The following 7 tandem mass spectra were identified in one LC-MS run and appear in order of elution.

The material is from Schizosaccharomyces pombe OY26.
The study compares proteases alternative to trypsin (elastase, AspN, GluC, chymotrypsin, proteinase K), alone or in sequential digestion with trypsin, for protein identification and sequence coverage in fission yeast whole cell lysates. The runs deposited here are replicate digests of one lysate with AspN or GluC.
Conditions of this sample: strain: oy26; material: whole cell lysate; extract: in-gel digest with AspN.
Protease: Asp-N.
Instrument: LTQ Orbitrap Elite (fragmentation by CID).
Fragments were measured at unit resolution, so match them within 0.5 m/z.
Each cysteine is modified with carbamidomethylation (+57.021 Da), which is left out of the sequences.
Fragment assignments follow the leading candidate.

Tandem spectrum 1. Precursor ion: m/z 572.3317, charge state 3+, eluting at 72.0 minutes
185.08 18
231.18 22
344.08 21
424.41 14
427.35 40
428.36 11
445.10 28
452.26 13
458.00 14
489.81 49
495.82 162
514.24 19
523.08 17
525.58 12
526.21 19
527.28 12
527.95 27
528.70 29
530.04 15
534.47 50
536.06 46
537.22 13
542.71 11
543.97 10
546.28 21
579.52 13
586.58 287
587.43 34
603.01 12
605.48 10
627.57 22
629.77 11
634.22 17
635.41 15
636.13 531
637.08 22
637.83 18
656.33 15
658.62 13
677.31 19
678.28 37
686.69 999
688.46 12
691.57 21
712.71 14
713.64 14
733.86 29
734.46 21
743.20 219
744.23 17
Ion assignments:
536.06 y9²⁺
586.58 y10²⁺ +T
636.13 y11²⁺ +V
686.69 y12²⁺ +T
743.20 y13²⁺ +L
495.82 y13³⁺
344.08 b3 +DDL
445.10 b4 +T
Peptide candidates:
* DDLTVTNVKRLRTAI [90%]

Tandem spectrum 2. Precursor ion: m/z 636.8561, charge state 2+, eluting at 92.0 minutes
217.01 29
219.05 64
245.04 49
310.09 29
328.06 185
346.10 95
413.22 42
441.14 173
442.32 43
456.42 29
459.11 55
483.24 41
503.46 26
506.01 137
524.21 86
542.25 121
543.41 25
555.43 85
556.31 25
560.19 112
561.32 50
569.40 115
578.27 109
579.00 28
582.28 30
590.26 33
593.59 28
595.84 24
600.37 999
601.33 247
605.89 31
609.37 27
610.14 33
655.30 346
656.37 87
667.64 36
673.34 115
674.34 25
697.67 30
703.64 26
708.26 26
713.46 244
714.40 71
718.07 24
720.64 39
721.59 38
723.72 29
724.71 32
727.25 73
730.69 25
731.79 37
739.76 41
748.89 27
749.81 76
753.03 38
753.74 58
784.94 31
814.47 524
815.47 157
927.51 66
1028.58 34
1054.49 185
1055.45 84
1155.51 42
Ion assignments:
219.05 y2 +TV
600.37 y6
713.46 y7 +I
814.47 y8 +T
1028.58 y10 +TL
245.04 b2 +DE
346.10 b3 +T
459.11 b4 +L
560.19 b5 +T
673.34 b6 +I
1054.49 b10
1155.51 b11 +T
578.27 b11²⁺
582.28 y6-H2O
506.01 y10-H2O²⁺
328.06 b3-H2O
441.14 b4-H2O
542.25 b5-H2O
655.30 b6-H2O
569.40 b11-H2O²⁺
217.01 a2
442.32 b4-H2O 13C
543.41 b5-H2O 13C
561.32 b5 13C
601.33 y6 13C
656.37 b6-H2O 13C
674.34 b6 13C
714.40 y7 13C
815.47 y8 13C
1055.45 b10 13C
Peptide candidates:
* DETLTIPKGVTV [99%]

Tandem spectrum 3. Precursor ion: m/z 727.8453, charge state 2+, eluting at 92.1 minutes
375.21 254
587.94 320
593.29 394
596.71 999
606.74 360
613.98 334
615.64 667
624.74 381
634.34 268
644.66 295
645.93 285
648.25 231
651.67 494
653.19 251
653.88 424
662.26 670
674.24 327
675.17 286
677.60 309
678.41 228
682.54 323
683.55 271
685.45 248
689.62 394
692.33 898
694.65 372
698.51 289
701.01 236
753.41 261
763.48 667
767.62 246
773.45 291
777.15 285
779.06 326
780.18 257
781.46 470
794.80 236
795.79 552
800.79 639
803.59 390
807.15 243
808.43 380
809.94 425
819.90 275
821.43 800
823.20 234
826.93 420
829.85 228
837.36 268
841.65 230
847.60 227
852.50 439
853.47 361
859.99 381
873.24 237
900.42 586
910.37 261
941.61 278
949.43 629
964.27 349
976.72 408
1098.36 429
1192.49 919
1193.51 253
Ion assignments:
634.34 y5
763.48 y6 +E
910.37 y7 +F
1098.36 y9 +ST
613.98 y10²⁺ +K
692.33 b6
821.43 b7 +E
949.43 b8 +Q
1192.49 b10 +NE
1193.51 b10 13C
Peptide candidates:
* DIKSTFEQNEMI [99%]

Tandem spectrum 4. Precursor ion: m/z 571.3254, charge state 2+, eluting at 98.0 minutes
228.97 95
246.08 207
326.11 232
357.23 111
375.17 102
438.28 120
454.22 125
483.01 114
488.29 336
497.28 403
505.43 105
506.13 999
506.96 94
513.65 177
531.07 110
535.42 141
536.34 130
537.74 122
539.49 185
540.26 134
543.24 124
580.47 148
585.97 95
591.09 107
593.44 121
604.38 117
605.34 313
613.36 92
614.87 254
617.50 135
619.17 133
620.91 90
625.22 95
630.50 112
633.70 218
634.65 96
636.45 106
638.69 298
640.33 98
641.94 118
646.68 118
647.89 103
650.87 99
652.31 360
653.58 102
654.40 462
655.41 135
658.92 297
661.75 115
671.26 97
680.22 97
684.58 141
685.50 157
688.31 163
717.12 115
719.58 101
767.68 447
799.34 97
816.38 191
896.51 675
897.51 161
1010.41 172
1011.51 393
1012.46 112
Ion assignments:
246.08 y2 +NL
375.17 y3 +E
488.29 y4 +L
688.31 y6 +VT
816.38 y7 +K
326.11 b3 +DPI
454.22 b4 +K
654.40 b6 +VT
896.51 b8 +LE
1010.41 b9 +N
655.41 b6 13C
897.51 b8 13C
Peptide candidates:
* DPIKVTLENL [99%]

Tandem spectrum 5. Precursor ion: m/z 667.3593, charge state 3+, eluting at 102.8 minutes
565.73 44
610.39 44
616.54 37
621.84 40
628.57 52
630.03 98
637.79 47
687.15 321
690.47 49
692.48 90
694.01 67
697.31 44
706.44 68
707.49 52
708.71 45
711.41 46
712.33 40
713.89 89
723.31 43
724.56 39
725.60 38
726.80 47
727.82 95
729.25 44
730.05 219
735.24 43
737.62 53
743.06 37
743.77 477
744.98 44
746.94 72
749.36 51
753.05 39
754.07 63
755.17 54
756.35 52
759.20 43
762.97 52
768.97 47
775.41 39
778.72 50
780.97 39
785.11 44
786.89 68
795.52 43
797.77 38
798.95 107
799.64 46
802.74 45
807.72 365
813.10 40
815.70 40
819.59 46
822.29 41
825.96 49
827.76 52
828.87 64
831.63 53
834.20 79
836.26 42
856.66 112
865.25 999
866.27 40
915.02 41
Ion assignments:
706.44 y6
630.03 y11²⁺
687.15 y12²⁺ +N
743.77 y13²⁺ +L
807.72 y14²⁺ +Q
865.25 y15²⁺ +D
798.95 y14-NH3²⁺ or y14-H2O²⁺
Peptide candidates:
* DGVDQLNNILVIGMTNRK [90%]

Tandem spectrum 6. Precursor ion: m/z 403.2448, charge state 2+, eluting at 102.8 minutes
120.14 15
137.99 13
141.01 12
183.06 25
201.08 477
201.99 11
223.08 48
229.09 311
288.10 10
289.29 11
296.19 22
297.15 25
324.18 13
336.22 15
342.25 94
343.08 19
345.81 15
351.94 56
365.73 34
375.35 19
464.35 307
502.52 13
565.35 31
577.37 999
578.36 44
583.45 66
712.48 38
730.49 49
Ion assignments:
223.08 y2 +FG
336.22 y3 +I
464.35 y4 +K
577.37 y5 +I
229.09 b2 +DL
342.25 b3 +I
583.45 b5 +KI
730.49 b6 +F
365.73 b6²⁺
324.18 b3-H2O
565.35 b5-H2O
712.48 b6-H2O
201.08 a2
120.14 imm. F
578.36 y5 13C
Peptide candidates:
* DLIKIFG [99%]

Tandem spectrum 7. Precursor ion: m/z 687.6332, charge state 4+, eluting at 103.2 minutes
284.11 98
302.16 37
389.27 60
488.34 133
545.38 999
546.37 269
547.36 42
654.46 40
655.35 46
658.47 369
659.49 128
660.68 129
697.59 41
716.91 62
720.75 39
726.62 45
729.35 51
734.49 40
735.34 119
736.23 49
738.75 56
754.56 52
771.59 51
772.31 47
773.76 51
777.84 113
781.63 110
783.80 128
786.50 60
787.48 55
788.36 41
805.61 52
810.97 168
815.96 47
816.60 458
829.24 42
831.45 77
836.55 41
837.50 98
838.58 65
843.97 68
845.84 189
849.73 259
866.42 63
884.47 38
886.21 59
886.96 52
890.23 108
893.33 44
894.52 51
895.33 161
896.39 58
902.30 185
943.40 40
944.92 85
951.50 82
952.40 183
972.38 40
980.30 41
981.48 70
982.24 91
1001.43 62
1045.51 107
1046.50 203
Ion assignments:
389.27 y3 +TLR
488.34 y4 +V
545.38 y5 +G
658.47 y6 +I
786.50 y7 +Q
816.60 y22³⁺
302.16 b3 +DSV
884.47 b8
845.84 b15²⁺
735.34 b20³⁺
284.11 b3-H2O
1045.51 b19²⁺ or y19²⁺
546.37 y5 13C
659.49 y6 13C
Peptide candidates:
* DSVVEQILKFSKKGMSPSQIGVTLR [90%]